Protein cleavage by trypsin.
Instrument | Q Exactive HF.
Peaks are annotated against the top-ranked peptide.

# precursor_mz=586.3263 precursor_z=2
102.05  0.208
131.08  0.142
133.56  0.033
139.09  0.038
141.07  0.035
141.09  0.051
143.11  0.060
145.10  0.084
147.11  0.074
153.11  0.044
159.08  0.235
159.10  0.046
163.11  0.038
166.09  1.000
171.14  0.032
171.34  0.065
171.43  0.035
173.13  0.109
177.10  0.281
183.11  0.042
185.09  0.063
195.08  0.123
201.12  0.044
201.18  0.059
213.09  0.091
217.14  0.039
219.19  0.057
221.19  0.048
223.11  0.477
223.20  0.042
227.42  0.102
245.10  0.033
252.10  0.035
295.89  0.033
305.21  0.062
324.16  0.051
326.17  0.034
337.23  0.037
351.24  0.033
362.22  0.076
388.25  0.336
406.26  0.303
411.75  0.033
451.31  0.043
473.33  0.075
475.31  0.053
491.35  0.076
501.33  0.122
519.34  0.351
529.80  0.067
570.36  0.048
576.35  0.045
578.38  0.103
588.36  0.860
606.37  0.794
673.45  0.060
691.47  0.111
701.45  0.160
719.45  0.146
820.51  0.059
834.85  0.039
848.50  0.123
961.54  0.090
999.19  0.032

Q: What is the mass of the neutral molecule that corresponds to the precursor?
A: 1170.638 Da, where the mass equals 2 times (m/z − 1.00728).

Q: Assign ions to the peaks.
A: y1 = 166.09; y2 = 223.11; y3 = 324.16; b1 = 406.26; b2 = 519.34; b3 = 606.37; b4 = 719.45; b5 = 848.50; b2-18 = 501.33; b3-18 = 588.36; b4-18 = 701.45; a2 = 491.35; a3 = 578.38; int TG-28 = 131.08; int TG-18 = 141.07; int TG = 159.08; int LS-28 = 173.13; int LS-18 = 183.11; int LS = 201.12; immonium E = 102.05; intact tag = 305.21

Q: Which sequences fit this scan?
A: (+304.21)-TLSIETGF, high

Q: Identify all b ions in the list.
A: b1, b2, b3, b4 and b5.

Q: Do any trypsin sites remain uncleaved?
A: None were missed.

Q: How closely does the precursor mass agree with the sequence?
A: Error in ppm: -5.0 (calculated m/z 586.3292).

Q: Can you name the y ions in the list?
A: y1, y2 and y3.